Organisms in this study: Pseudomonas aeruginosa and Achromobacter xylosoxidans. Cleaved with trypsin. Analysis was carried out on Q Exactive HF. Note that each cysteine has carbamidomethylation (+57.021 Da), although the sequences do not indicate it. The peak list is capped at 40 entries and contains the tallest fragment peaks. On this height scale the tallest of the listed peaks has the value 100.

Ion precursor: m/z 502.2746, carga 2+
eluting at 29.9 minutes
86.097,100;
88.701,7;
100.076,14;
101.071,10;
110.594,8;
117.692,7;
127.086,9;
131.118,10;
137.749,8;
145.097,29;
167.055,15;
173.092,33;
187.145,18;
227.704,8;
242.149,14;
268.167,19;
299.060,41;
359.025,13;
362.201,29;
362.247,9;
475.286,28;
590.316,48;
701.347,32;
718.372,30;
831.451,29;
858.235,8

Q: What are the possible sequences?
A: {"ATLQDLGSAK": "very high"}

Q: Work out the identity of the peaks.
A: 86.10 -> L/I immonium | 101.07 -> Q immonium | 145.10 -> a2 | 173.09 -> b2 | 242.15 -> LQ internal | 268.17 -> b3-H2O | 362.20 -> y4 | 475.29 -> y5 | 590.32 -> y6 | 701.35 -> y7-NH3 | 718.37 -> y7 | 831.45 -> y8